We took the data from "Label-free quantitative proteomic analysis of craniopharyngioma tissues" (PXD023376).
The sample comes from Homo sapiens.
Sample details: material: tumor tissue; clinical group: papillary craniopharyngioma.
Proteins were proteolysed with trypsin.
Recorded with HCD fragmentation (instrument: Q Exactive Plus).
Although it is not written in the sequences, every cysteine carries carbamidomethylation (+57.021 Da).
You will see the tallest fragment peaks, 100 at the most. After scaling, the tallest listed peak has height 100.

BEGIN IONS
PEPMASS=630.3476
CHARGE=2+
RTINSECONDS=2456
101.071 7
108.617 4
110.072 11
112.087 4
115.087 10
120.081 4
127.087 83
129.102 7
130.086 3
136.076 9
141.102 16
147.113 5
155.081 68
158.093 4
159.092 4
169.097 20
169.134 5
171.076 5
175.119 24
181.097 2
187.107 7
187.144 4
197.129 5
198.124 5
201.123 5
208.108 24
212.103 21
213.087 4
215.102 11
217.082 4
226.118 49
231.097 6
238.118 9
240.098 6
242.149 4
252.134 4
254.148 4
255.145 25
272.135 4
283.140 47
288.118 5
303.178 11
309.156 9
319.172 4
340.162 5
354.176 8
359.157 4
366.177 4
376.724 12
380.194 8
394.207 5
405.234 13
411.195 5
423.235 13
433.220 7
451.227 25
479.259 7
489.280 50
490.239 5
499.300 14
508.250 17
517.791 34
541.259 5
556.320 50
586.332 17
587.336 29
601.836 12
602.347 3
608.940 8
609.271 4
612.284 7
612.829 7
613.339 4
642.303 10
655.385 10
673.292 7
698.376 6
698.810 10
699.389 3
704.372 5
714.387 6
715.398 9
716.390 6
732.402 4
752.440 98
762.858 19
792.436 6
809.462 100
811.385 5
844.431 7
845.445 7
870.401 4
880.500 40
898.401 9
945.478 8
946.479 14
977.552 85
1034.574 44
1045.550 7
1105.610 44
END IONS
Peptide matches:
1. GPAGPAGPVGPVGAR (very high, 99%)
Modified residues: none
Molecular formula: C55H90N18O16
Error: +1.9 ppm
Matched intensity: 72%
Cleavages seen: 12 of 14
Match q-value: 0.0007
From protein: Collagen alpha-1(I) chain (COL1A1, P02452)
Protein positions: 1070-1084
Neutral mass: 1258.681 Da
Specificity: one end was not made by the enzyme
Order not shown by the fragments: P11-V12, G13-A14
What each peak is:
m/z 112.087: R-NH3 immonium
m/z 127.087: a2
m/z 141.102: int. PA-CO
m/z 155.081: b2
m/z 158.093: y1-NH3
m/z 169.097: int. PA
m/z 169.134: int. PV-CO
m/z 175.119: y1
m/z 197.129: int. PV
m/z 198.124: a3
m/z 208.108: b3-H2O
m/z 226.118: b3
m/z 254.148: int. GPV
m/z 255.145: a4
m/z 283.140: b4
m/z 303.178: y3
m/z 376.724: y8 2+
m/z 380.194: b5
m/z 394.207: int. PAGPA
m/z 405.234: y9 2+
m/z 423.235: a6
m/z 433.220: b6-H2O
m/z 451.227: b6
m/z 479.259: int. PAGPVG
m/z 489.280: y11 2+
m/z 490.239: b7-H2O
m/z 499.300: y5
m/z 508.250: b7
m/z 517.791: y12 2+
m/z 556.320: y6
m/z 601.836: y14 2+
m/z 655.385: y7
m/z 704.372: b9
m/z 752.440: y8
m/z 792.436: y9-NH3
m/z 809.462: y9
m/z 880.500: y10
m/z 977.552: y11
m/z 1034.574: y12
m/z 1105.610: y13